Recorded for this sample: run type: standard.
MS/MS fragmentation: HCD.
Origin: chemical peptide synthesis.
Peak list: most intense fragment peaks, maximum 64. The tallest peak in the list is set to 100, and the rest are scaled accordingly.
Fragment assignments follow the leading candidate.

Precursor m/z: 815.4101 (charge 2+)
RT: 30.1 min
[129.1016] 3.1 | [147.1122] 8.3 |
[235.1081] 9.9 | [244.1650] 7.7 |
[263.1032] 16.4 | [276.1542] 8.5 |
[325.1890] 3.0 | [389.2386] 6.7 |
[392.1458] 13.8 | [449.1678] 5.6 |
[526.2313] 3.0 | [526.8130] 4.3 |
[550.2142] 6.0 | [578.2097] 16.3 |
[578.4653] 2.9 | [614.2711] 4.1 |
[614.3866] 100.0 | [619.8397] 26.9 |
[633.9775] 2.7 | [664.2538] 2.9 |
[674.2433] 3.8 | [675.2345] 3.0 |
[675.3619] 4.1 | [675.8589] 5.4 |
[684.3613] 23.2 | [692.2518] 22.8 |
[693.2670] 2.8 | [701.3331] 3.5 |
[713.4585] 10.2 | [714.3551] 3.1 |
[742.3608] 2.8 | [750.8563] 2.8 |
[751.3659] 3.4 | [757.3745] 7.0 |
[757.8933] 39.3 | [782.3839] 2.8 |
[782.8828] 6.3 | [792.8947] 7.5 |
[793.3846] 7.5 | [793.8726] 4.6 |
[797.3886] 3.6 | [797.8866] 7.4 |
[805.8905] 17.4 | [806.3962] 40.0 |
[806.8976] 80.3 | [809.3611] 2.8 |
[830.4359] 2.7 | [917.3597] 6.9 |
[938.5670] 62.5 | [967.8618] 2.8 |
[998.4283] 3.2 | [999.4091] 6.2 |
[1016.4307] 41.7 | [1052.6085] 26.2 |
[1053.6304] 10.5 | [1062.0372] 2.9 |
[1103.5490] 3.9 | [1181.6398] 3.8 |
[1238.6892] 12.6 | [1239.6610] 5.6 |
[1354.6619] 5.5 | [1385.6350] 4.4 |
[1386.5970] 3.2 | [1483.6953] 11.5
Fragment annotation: 129.1016 [y1-H2O] | 147.1122 [y1] | 235.1081 [a2] | 263.1032 [b2] | 276.1542 [y2] | 325.1890 [PQV internal] | 389.2386 [y3] | 392.1458 [b3] | 449.1678 [b4] | 526.8130 [y9++] | 550.2142 [a5] | 578.2097 [b5] | 614.3866 [y5] | 619.8397 [y11++] | 664.2538 [a6] | 674.2433 [b6-H2O] | 675.2345 [b6-NH3] | 675.3619 [y12-H2O++] | 675.8589 [y12-NH3++] | 684.3613 [y12++] | 692.2518 [b6] | 713.4585 [y6] | 742.3608 [b13++] | 757.8933 [y13++] | 806.3962 [prec-H2O++] | 806.8976 [prec-NH3++] | 917.3597 [b8] | 938.5670 [y8] | 998.4283 [b9-H2O] | 999.4091 [b9-NH3] | 1016.4307 [b9] | 1052.6085 [y9] | 1181.6398 [y10] | 1238.6892 [y11] | 1354.6619 [b12] | 1483.6953 [b13]
Interpretation: DFEGENPQVPKLEK, probability 99%
Elemental formula: C72H112N18O25; Monoisotopic mass: 1628.8046 Da; Error: +0.6 ppm; Share of listed intensity explained: 82%; Measured neutral mass: 1628.806 Da; Stretches of unproven order: P7-Q8, P10-K11